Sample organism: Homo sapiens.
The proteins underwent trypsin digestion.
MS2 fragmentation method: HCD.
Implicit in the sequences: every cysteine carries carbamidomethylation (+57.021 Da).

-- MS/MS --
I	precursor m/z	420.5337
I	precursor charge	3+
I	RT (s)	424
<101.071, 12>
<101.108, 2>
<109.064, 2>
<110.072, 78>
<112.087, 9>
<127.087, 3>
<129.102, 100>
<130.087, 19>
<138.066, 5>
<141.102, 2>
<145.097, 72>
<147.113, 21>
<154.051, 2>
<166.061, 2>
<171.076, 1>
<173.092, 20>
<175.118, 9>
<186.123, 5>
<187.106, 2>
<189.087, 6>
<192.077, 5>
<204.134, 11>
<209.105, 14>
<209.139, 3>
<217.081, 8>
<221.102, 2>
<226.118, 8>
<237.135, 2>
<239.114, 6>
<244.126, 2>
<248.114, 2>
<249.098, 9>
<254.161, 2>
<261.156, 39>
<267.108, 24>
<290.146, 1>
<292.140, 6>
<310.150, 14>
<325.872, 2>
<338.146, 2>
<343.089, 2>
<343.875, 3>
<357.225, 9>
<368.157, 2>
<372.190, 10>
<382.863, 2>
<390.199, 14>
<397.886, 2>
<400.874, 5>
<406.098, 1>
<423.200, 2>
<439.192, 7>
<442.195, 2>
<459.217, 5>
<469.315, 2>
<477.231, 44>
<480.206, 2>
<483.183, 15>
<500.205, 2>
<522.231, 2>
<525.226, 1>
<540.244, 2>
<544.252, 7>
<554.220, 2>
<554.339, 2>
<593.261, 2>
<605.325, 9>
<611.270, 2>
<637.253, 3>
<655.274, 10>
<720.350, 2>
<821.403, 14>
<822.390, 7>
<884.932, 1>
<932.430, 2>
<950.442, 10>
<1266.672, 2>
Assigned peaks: 129.102 (y1-H2O); 110.072 (immonium H); 145.097 (a2); 477.231 (y5); 261.156 (y3); 267.108 (internal HE); 147.113 (y1); 173.092 (b2); 130.087 (y1-NH3); 483.183 (internal HETD); 310.150 (b3); 821.403 (y8); 209.105 (internal AH); 390.199 (y4); 204.134 (y2); 950.442 (y9); 655.274 (b6); 372.190 (y4-H2O); 605.325 (y6); 249.098 (internal HE-H2O); 217.081 (internal TD); 544.252 (y10 2+); 439.192 (b4); 239.114 (internal HE-CO); 292.140 (b3-H2O); 189.087 (internal TD-CO); 186.123 (y2-H2O); 459.217 (y5-H2O); 637.253 (b6-H2O); 338.146 (internal AHE); 932.430 (y9-H2O); 368.157 (internal HET); 720.350 (y7); 522.231 (b5-H2O); 101.108 (immonium K); 540.244 (b5); 187.106 (y2-NH3); 244.126 (y3-NH3)
Top candidate: TAHETDKSEGGK - 99%
Precursor error: +0.2 ppm
Bonds covered: 10 of 11
Protein: Chromobox protein homolog 1 (CBX1, P83916)
Organism: Homo sapiens
Measured neutral mass: 1258.579 Da